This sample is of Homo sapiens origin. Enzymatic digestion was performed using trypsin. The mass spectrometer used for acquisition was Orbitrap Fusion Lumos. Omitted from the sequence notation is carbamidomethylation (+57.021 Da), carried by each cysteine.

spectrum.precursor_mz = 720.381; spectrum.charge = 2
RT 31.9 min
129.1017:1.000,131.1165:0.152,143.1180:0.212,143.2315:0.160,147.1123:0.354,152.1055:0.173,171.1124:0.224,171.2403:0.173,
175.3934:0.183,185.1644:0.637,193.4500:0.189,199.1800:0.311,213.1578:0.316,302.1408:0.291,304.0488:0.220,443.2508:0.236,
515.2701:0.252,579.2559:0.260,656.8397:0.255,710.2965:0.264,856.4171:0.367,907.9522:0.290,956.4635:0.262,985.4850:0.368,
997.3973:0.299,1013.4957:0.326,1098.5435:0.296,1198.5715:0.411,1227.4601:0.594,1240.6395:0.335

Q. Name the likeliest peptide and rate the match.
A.
  KAAALEAMKDYTK (prob. 99%)

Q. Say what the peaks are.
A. 129.10 y1-18; 856.42 y7; 147.11 y1; 1098.54 y9; 515.27 b10^2
Likely interfering peptide: LVDDTDAMSNACK (2+, m/z 720.31): 213.16 b2; 579.26 y5; 710.30 y6; 997.40 y9; 1227.46 y11